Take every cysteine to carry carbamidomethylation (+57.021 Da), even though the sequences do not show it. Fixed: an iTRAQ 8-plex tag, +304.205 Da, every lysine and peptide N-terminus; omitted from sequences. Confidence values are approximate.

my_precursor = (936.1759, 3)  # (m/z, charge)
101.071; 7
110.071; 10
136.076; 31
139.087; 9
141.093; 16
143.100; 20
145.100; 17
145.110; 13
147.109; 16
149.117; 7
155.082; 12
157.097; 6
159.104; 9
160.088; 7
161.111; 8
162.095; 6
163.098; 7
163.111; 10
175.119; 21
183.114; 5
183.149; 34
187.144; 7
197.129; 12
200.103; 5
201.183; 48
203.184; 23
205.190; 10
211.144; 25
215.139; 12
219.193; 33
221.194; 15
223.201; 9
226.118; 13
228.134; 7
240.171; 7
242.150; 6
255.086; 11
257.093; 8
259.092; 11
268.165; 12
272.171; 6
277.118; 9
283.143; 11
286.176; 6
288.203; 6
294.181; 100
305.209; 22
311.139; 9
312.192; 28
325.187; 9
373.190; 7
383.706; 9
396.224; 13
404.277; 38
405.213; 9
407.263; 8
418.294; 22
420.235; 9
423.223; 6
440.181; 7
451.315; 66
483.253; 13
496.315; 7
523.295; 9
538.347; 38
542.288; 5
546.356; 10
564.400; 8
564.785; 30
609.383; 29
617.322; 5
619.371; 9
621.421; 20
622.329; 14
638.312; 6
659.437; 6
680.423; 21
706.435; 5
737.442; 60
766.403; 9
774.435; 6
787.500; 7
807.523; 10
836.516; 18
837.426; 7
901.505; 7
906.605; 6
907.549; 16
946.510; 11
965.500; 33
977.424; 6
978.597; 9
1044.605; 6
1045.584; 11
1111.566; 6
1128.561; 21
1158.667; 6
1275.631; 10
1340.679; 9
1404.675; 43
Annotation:
101.071 → imm(Q)
136.076 → imm(Y)
200.103 → internal GAA
228.134 → internal AVG
242.150 → internal AAV
268.165 → internal TLA-18
286.176 → internal TLA
294.181 → internal PLT-18
305.209 → cleaved tag
312.192 → internal PLT
404.277 → b1
440.181 → internal YFE
451.315 → y1
496.315 → internal PLTLA
538.347 → y2
609.383 → y3
619.371 → b3
680.423 → y4
737.442 → y5
766.403 → b4
836.516 → y6
901.505 → b6-64
907.549 → y7
965.500 → b6
978.597 → y8
1128.561 → b7
1275.631 → b8
1340.679 → b9-64
1404.675 → b9
Sequences that fit:
- VSQM[Oxidation]AQYFEPLTLAAVGAASK (confident)
Modifications: oxidation on M4; Elemental formula: C112[13C]14H204N30[15N]2O37S; Theoretical neutral mass: 2805.5196 Da; Matched intensity: 45%; Precursor neutral mass: 2805.506 Da
Looks chimeric with: DTTPLNVLCSPGIQVVSVGIK, charge 3, m/z 935.87; its peaks: y2 564.400, y3 621.421, b3 622.329, y5 807.523, b6 946.510, b7 1045.584, b8 1158.667

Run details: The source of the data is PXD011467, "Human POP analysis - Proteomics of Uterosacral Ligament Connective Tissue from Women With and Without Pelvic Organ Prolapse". Origin (species): Homo sapiens. Conditions of this sample: material: uterosacral ligament connective tissue. Digestion of the proteins employed trypsin. The spectra were recorded on Q Exactive.